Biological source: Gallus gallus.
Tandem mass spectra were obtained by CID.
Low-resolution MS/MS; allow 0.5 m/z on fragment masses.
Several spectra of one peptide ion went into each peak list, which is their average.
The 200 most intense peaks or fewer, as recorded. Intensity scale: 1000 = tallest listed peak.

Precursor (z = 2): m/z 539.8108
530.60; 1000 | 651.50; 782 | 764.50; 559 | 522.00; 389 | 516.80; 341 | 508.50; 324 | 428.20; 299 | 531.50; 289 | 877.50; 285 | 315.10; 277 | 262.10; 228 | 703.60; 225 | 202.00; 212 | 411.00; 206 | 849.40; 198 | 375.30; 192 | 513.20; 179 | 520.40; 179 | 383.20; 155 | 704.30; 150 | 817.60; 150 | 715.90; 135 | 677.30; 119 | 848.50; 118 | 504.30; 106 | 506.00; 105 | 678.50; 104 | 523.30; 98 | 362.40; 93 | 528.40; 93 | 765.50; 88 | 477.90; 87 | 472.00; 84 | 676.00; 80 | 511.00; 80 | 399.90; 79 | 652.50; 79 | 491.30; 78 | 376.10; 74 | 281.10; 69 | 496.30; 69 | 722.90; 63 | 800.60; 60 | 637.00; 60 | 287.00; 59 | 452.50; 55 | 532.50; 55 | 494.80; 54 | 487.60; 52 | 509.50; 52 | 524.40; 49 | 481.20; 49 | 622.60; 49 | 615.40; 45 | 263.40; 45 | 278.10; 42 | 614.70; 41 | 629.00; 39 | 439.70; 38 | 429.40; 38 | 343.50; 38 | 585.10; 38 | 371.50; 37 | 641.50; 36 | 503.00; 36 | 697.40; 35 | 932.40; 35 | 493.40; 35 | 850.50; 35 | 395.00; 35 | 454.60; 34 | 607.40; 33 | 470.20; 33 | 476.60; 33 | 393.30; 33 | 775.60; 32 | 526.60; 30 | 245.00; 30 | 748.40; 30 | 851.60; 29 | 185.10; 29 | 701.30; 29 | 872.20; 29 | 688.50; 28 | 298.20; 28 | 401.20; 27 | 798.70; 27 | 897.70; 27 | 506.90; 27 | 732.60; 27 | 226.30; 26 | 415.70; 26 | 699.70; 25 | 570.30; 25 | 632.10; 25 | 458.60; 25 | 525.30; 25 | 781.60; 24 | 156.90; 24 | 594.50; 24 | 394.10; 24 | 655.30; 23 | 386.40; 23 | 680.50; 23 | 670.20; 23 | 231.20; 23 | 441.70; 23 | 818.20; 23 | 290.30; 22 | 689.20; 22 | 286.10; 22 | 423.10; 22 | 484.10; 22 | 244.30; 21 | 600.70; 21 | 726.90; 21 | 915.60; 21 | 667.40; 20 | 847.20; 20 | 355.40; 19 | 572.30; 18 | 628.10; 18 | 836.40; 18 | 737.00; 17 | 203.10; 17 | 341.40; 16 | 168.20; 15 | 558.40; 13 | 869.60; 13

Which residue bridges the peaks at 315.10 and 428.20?
Here the gap is 113.10, a match for leucine or isoleucine (L/I) with its residue mass of 113.08.

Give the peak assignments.
y2 +DK = 262.10; y3 +L = 375.30; y5 +IY = 651.50; y6 +I = 764.50; y7 +L = 877.50; b2 +SN = 202.00; b3 +L = 315.10; b4 +I = 428.20; b6 +IY = 704.30; b7 +L = 817.60; b8 +D = 932.40; b2-17 = 185.10; b3-17 = 298.20; b5-18 = 523.30; precursor-18^2 = 530.60; b4 isotope = 429.40; y5 isotope = 652.50; y6 isotope = 765.50

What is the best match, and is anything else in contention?
  SNLIIYLDK (prob. 0.99)

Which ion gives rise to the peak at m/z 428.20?
The annotation at m/z 428.20 is b4, which stands for the first 4 residues (SNLI), charge 1+.

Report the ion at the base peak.
m/z 530.60 is identified as precursor-18^2, representing the whole peptide after loss of water.

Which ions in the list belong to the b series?
b2, b3, b4, b6, b7 and b8.